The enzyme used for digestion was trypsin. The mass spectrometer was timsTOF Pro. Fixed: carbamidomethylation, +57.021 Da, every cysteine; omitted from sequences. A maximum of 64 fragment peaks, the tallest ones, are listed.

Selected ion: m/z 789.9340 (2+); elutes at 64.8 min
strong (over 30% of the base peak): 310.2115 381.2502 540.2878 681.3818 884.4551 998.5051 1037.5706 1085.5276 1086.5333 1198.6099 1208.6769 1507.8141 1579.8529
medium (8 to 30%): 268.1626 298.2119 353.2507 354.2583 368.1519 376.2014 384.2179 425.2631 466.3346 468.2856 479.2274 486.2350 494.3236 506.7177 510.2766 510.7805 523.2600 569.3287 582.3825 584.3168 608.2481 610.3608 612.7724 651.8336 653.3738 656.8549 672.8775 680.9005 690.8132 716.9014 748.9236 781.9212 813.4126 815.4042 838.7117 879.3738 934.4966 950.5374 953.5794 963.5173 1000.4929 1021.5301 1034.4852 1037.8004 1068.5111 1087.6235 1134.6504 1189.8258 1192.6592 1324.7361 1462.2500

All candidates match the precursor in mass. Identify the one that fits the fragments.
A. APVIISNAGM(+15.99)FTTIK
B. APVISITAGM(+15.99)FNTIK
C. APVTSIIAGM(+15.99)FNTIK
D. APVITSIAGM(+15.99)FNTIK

Option A.

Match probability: 0.99
Assigned peaks: 268.1626 (b3) | 310.2115 (internal-PVI) | 353.2507 (a4) | 381.2502 (b4) | 813.4126 (y7) | 884.4551 (y8) | 934.4966 (y9-CH4SO) | 998.5051 (y9) | 1021.5301 (y10-CH4SO) | 1068.5111 (y10-NH3) | 1085.5276 (y10) | 1198.6099 (y11) | 1507.8141 (y14)